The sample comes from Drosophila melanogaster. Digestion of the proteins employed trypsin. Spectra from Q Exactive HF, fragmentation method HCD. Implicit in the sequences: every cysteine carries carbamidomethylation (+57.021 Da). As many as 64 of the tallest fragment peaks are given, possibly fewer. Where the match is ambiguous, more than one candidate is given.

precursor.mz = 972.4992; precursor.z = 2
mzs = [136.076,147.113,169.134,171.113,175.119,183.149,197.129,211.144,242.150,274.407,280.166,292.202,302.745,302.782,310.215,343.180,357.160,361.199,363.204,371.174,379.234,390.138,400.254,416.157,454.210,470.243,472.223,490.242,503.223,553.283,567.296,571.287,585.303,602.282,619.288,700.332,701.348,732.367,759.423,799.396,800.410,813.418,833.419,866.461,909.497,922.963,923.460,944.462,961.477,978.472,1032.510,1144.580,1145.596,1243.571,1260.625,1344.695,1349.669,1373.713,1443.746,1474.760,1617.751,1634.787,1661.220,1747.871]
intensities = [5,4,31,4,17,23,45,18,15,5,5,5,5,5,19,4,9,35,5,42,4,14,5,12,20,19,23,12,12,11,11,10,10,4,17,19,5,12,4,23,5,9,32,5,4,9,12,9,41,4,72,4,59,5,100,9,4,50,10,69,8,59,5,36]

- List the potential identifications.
  VPLCTIDLAQTIEEWR
How sure: 99%

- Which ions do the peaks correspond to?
  175.119 -> y1+, 361.199 -> y2+, 490.242 -> y3+, 619.288 -> y4+, 732.367 -> y5+, 833.419 -> y6+, 961.477 -> y7+, 1032.510 -> y8+, 1145.596 -> y9+, 1260.625 -> y10+, 1373.713 -> y11+, 1474.760 -> y12+, 1634.787 -> y13+, 1747.871 -> y14+, 922.963 -> y15++, 197.129 -> b2+, 310.215 -> b3+, 470.243 -> b4+, 571.287 -> b5+, 799.396 -> b7+, 472.223 -> y3-H2O+, 944.462 -> y7-NH3+, 1617.751 -> y13-NH3+, 292.202 -> b3-H2O+, 553.283 -> b5-H2O+, 169.134 -> a2+, 183.149 -> int(PL-CO), 211.144 -> int(PL), 371.174 -> int(PLC), 700.332 -> int(PLCTID), 923.460 -> y15++ iso1